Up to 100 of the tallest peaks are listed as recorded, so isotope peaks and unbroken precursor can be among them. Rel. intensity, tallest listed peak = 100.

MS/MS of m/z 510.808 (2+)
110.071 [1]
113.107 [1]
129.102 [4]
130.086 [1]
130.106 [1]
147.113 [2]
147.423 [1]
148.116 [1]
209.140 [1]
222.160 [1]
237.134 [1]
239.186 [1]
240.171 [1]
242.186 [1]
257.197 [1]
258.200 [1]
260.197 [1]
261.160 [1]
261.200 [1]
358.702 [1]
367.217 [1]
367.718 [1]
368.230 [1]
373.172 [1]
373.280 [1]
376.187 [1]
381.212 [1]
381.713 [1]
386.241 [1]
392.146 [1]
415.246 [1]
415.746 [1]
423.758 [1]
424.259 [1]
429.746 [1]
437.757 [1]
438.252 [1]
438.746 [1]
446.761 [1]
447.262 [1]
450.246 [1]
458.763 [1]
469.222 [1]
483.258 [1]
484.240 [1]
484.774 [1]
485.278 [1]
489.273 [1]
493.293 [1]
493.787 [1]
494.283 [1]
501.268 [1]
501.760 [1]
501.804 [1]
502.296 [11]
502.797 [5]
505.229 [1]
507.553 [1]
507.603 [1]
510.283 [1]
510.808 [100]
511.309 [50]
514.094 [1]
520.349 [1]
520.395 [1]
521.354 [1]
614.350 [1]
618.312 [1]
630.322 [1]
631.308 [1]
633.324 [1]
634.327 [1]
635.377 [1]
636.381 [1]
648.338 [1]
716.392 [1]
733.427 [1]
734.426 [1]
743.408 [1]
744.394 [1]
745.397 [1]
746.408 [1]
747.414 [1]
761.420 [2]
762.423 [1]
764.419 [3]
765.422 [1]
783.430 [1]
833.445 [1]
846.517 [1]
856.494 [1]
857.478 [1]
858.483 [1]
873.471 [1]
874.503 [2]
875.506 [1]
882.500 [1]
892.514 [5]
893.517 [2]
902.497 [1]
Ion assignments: y(1) = 147.113, y(2) = 260.197, y(3) = 373.280, y(4) = 520.349, y(5) = 635.377, y(6) = 764.419, y(7) = 892.514, y(7)++ = 446.761, b(2) = 257.197, b(3) = 386.241, b(4) = 501.268, b(5) = 648.338, b(6) = 761.420, b(6)++ = 381.212, b(7) = 874.503, b(7)++ = 437.757, y(1)-H2O = 129.102, y(1)-NH3 = 130.086, y(2)-H2O = 242.186, y(6)-H2O = 746.408, y(7)-NH3++ = 438.252, b(2)-H2O = 239.186, b(2)-NH3 = 240.171, b(3)-H2O = 368.230, b(4)-H2O = 483.258, b(4)-NH3 = 484.240, b(5)-H2O = 630.322, b(5)-NH3 = 631.308, b(6)-H2O = 743.408, b(6)-NH3 = 744.394, b(7)-H2O = 856.494, b(7)-NH3 = 857.478, a(6) = 733.427, precursor-H2O++ = 501.804, precursor-NH3++ = 502.296, precursor++ = 510.808, internal-FI = 261.160, internal-KED = 373.172, internal-DFI = 376.187, internal-EDF = 392.146, internal-DFIL = 489.273, internal-EDFI = 505.229, y(1)-H2O 13C = 130.106, y(1) 13C = 148.116, b(2) 13C = 258.200, y(2) 13C = 261.200, b(6)++ 13C = 381.713, y(7)++ 13C = 447.262, precursor-NH3++ 13C = 502.797, precursor++ 13C = 511.309, y(4) 13C = 521.354, y(5) 13C = 636.381, a(6) 13C = 734.426, b(6)-NH3 13C = 745.397, y(6)-H2O 13C = 747.414, b(6) 13C = 762.423, y(6) 13C = 765.422, b(7)-NH3 13C = 858.483, b(7) 13C = 875.506, y(7) 13C = 893.517
Candidate peptides:
1) KKEDFILK, 99%
Mods: none; Formula: C48H81N11O13; Intensity explained: 97%; Bond coverage: 7 of 7; Measured neutral mass: 1019.601 Da; Order taken from the database: none

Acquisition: Experimental condition: run type: standard. Dissociation method: HCD. Sample: chemically synthesised peptides.